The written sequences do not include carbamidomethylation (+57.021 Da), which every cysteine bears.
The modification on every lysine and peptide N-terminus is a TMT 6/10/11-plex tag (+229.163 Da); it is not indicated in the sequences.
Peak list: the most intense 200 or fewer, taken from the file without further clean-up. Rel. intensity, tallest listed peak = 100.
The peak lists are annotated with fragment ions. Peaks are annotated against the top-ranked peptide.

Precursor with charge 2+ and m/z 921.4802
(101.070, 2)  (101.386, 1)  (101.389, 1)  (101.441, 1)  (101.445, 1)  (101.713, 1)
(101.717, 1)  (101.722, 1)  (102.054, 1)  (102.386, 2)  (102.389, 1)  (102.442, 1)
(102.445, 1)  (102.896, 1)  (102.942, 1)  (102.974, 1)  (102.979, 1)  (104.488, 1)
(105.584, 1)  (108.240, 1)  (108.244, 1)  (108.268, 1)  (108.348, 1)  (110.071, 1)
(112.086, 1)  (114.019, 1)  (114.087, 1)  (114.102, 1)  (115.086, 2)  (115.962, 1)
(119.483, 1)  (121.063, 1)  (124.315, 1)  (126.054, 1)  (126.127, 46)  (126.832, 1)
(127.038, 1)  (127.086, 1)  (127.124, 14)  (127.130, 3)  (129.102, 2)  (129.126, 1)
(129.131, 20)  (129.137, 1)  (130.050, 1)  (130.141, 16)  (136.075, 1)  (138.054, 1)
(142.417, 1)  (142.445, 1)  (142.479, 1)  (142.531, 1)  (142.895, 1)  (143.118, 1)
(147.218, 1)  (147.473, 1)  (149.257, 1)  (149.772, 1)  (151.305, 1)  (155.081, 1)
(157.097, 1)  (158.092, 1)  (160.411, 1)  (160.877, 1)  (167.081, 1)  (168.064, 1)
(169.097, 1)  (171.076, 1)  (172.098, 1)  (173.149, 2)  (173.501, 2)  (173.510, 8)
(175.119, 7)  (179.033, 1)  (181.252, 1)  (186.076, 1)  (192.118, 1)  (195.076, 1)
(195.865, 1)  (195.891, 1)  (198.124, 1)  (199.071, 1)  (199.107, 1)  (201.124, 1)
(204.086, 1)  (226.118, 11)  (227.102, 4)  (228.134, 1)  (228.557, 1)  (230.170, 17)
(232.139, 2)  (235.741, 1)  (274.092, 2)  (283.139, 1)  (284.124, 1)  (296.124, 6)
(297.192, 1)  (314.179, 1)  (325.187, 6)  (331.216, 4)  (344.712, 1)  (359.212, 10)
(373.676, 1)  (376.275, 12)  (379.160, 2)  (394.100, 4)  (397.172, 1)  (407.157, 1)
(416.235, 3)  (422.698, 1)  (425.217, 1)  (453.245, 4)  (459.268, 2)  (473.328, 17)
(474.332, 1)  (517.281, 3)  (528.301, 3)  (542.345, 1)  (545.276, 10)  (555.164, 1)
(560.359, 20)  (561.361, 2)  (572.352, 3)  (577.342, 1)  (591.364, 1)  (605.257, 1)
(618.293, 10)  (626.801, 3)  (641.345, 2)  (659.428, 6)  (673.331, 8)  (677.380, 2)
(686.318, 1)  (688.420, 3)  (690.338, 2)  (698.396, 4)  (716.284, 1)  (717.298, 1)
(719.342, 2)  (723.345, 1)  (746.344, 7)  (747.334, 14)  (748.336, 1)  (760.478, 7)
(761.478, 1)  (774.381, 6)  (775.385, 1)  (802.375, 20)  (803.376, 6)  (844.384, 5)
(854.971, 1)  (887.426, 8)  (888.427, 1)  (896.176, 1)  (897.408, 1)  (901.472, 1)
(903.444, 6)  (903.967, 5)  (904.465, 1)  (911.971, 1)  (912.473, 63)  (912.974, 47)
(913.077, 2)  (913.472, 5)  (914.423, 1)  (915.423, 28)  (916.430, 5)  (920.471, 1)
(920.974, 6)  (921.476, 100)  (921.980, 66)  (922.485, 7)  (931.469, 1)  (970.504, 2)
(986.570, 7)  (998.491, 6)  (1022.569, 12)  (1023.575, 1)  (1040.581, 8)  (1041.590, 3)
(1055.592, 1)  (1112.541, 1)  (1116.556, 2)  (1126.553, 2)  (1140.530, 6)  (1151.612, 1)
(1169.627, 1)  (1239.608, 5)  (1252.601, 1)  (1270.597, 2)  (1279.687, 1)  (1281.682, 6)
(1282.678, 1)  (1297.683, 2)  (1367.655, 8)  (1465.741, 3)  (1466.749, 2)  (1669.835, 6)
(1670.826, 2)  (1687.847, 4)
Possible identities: not identified
Observed mass: 1840.946 Da

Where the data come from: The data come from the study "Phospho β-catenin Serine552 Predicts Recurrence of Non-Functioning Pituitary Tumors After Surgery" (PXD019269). Species of origin: Homo sapiens. Experimental condition: material: pituitary tumour tissue; clinical group: non-functioning pituitary tumour; extract: TiO2 phosphopeptide enrichment; tmt channels: non-invasive/non-recurrent (126), invasive (127, 129), recurrent (130); fraction: bRPLC fraction 2. The enzyme used for digestion was trypsin. Spectra were recorded on LTQ Orbitrap using HCD fragmentation.